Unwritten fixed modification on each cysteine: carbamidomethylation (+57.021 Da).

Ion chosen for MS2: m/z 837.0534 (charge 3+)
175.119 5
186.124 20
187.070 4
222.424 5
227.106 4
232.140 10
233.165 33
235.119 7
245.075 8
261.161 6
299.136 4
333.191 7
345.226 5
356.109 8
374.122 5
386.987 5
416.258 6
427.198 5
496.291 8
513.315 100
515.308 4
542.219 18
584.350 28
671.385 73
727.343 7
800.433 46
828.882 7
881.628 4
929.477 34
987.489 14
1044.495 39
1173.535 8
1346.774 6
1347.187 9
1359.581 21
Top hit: IFGKPSNQDYGEEDEESAPALGR
P(correct): 0.99
Other candidates: none
Modified residues: none
Calculated monoisotopic mass: 2508.1405 Da
Precursor mass error: -0.8 ppm
Cleavages seen: 14 of 22
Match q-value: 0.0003
Source protein: Uncharacterized protein (BJF96_g4379, A0A2J8F4P6)
Protein positions: 236-258
Observed mass: 2508.138 Da
Peak identities: y(1) 175.119 | int GK 186.124 | int GE 187.070 | y(2) 232.140 | a(2) 233.165 | int ED 245.075 | b(2) 261.161 | int PSN 299.136 | int FGK 333.191 | y(3) 345.226 | int EED-H2O 356.109 | int EED 374.122 | y(4) 416.258 | y(5)-NH3 496.291 | y(5) 513.315 | int PSNQD 542.219 | y(6) 584.350 | y(7) 671.385 | y(8) 800.433 | y(9) 929.477 | b(9) 987.489 | y(10) 1044.495 | y(11) 1173.535 | y(13) 1359.581

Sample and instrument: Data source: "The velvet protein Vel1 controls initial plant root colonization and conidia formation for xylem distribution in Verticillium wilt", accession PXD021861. Species of origin: Verticillium dahliae JR2. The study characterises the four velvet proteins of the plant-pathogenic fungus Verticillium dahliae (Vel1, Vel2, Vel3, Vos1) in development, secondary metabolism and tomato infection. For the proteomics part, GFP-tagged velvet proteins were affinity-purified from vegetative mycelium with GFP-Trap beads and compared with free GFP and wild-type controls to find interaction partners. Sample conditions: strain: JR2; material: mycelium; medium: potato dextrose medium; time: 72 h growth; extract: GFP-Trap affinity pull-down. Enzyme: trypsin. Instrument used: Q Exactive HF. Peaks come from MaxQuant's processed lists, in which most multiply charged fragments are given as 1+.